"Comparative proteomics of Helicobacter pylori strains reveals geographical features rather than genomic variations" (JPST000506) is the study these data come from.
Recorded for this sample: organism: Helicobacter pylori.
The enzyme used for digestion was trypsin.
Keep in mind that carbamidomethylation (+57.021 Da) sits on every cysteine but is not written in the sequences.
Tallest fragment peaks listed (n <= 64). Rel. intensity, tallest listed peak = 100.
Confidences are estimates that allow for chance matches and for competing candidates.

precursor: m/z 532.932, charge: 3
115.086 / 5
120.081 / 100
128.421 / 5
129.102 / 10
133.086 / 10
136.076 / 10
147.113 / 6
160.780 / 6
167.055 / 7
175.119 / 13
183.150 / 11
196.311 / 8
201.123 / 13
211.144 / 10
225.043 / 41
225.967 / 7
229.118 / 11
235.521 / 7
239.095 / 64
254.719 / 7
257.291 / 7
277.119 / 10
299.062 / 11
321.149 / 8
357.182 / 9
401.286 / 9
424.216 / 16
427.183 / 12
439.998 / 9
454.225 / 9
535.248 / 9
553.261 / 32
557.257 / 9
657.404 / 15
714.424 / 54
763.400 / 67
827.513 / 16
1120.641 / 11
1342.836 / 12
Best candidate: IDLSEFEPLENYK
Confidence in the match: good, 90%
PTMs: none | Chemical formula: C73H109N15O25 | Calculated monoisotopic mass: 1595.7719 Da | Explained intensity: 40% | Bonds covered: 5 of 12 | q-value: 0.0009 | Taxon: Helicobacter pylori
Labelled peaks: 120.08 -> immonium F; 129.10 -> y1-H2O; 136.08 -> immonium Y; 147.11 -> y1; 201.12 -> a2; 229.12 -> b2; 424.22 -> y3; 535.25 -> y4-H2O; 553.26 -> y4; 763.40 -> y6